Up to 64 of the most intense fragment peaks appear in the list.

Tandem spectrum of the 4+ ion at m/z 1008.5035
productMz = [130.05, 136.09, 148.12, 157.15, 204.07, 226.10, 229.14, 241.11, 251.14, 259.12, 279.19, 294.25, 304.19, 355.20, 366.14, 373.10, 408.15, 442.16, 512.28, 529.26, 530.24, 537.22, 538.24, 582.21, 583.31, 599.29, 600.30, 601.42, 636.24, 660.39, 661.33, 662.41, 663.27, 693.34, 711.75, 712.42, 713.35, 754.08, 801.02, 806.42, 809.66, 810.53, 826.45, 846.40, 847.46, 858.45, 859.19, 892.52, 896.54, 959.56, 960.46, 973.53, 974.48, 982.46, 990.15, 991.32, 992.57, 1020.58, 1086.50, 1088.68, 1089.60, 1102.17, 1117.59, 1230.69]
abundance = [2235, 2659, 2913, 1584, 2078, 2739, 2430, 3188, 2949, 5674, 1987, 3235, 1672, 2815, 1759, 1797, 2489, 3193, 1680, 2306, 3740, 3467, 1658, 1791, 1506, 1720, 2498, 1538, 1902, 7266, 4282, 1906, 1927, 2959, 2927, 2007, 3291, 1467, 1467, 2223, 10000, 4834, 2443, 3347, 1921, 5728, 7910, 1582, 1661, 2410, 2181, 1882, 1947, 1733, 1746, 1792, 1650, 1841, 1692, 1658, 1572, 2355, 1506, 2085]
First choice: SPQESALLFIPVHSPSTEGPQLPPVPAATQEKS[Phospho]PEER, fairly confident
PTMs: phosphorylation on S33
Chemical formula: C175H277N46O61P
Monoisotopic mass: 4029.9725 Da
Cleavages seen: 14 of 36
Protein: [F-actin]-monooxygenase MICAL3 (MICAL3, Q7RTP6)
Neutral mass: 4029.985 Da
Residues whose order the peaks leave open: S1-E4, P11-S14, P15-S16, E18-Q21, P23-S33, P34-E35, E36-R37
Fragment ions:
157.15 a2 or y1-H2O
304.19 y2
442.16 b4
512.28 y4-H2O or b5-NH3
529.26 b5
530.24 y4
582.21 b6-H2O
599.29 y5-H3PO4
600.30 b6
713.35 b7
754.08 b14++
826.45 b8
846.40 b16++
858.45 y15++
896.54 b17++
973.53 b9
1086.50 b10
1102.17 b21++

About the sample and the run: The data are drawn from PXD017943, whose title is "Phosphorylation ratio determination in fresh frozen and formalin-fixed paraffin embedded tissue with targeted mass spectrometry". The sample material stems from Homo sapiens. Sample details: material: fresh frozen brain tissue; clinical group: normal brain. The experiment used Orbitrap Fusion Lumos as its mass spectrometer. The fragment scans are low resolution (about ±0.5 m/z).